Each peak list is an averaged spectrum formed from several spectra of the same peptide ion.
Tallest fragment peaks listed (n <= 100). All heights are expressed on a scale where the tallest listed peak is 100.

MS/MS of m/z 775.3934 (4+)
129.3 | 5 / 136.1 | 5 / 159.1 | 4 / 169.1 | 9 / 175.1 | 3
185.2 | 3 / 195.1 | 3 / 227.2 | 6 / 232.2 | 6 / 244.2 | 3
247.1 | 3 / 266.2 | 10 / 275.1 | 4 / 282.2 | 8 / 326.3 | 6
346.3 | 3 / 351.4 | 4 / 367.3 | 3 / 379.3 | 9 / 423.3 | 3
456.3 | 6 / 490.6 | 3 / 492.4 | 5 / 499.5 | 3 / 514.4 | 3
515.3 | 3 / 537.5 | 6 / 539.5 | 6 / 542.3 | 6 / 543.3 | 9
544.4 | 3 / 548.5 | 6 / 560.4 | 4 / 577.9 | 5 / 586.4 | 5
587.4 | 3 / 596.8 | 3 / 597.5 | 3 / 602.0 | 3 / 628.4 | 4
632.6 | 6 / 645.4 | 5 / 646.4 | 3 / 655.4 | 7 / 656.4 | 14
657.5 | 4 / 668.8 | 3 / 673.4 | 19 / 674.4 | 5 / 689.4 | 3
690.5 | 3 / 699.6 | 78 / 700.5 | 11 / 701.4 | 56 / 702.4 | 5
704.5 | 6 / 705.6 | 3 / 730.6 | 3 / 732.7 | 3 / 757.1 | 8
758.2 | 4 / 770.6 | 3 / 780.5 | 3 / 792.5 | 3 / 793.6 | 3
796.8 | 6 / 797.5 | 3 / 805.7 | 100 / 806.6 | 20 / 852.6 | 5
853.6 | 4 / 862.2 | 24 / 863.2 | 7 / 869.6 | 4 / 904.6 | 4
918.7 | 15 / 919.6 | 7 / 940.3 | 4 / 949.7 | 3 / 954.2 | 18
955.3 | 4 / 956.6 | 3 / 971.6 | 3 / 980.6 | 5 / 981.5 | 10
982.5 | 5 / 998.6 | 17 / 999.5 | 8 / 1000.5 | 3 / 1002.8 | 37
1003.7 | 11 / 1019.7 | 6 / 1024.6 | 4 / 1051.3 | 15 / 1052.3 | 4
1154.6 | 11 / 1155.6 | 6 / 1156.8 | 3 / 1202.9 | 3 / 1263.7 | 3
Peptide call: QYMHLPVEPPAIIPDSRPPTSWPQEGR (very high)
Share of listed intensity explained: 58%; Backbone bonds with an ion: 16 of 26
Peak identities:
y1: 175.1
y2: 232.2
y5: 586.4
y10: 1154.6
y12^2+: 699.6
y13^2+: 757.1
y14^2+: 805.7
y15^2+: 862.2
y16^2+: 918.7
y17^2+: 954.2
y18^2+: 1002.8
y19^2+: 1051.3
y19^3+: 701.4
b3: 423.3
b4: 560.4
b5: 673.4
b7: 869.6
b8: 998.6
b11: 1263.7
b4-18: 542.3
b4-17: 543.3
b8-18: 980.6
b8-17: 981.5
immonium W: 159.1
b4-17 isotope: 544.4
b5 isotope: 674.4
b8-17 isotope: 982.5
b8 isotope: 999.5
y10 isotope: 1155.6

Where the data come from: This one is from Zea mays. For these spectra the fragmentation method was HCD. Fragments were measured at unit resolution, so match them within 0.5 m/z.